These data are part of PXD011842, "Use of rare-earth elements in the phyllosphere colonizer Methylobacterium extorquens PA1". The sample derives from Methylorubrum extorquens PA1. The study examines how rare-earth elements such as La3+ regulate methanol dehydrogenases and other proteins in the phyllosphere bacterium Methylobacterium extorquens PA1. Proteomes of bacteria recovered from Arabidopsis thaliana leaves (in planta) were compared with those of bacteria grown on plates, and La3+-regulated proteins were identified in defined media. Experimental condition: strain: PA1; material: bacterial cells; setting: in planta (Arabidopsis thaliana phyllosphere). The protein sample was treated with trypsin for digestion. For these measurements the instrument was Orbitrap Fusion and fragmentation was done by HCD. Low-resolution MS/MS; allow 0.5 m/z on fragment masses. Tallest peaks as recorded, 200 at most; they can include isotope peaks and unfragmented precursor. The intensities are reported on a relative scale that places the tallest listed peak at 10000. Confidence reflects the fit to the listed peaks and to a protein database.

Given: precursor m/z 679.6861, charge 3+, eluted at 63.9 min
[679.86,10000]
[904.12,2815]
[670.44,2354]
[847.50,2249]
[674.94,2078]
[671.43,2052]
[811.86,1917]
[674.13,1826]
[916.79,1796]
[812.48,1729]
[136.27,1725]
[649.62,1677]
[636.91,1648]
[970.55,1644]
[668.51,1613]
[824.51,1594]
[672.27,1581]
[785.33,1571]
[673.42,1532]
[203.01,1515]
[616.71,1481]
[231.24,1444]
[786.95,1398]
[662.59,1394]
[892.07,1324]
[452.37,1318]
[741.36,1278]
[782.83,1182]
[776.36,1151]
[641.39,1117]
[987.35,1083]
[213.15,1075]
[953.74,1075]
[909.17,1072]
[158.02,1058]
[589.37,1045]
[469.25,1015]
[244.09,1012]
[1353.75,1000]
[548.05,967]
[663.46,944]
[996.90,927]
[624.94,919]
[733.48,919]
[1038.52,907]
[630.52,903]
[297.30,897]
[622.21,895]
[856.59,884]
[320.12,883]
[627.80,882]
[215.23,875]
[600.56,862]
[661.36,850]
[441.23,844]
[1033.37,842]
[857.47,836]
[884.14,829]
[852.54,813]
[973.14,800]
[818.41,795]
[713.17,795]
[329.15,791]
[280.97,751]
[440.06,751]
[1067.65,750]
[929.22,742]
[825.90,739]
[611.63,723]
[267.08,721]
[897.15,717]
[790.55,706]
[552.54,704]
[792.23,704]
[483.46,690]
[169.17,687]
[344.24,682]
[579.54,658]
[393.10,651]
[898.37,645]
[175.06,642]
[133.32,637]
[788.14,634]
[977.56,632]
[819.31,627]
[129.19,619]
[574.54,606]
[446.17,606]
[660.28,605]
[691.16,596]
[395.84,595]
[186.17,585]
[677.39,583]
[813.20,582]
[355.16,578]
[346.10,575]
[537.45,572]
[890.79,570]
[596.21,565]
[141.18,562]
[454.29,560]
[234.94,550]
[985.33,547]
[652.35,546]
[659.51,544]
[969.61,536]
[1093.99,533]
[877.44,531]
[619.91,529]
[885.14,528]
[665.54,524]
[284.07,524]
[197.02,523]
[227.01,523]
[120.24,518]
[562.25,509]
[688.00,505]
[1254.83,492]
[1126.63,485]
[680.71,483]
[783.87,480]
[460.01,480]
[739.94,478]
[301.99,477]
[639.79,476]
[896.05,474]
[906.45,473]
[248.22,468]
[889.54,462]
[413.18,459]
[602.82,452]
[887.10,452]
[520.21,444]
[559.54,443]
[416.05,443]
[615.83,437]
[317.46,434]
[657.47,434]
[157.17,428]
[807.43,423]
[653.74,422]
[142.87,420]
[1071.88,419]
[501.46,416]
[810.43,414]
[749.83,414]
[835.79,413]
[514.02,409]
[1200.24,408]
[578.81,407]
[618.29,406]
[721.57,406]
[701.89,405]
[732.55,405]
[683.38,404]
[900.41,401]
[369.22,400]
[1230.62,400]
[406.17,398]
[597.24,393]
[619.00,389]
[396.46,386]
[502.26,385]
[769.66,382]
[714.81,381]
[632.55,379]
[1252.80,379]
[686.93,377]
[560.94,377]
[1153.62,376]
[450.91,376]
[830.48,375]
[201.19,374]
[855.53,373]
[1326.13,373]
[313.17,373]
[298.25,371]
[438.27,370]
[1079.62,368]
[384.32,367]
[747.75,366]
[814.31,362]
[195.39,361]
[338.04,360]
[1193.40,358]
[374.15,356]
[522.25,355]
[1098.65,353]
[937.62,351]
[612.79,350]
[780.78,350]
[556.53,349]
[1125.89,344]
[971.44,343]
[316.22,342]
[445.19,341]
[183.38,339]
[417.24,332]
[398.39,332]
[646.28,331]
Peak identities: 175.06 y1, 446.17 y4, 987.35 y9, 627.80 y11++, 741.36 y14++, 776.36 y15++, 811.86 y16++, 847.50 y17++, 904.12 y18++, 953.74 y19++, 231.24 b2, 344.24 b3, 203.01 a2
Interpretation: MVLAAAGAVEHAEIVEAAER
Conf.: 0.99
Mods: none
Monoisotopic mass: 2036.0361 Da
Matched intensity: 11%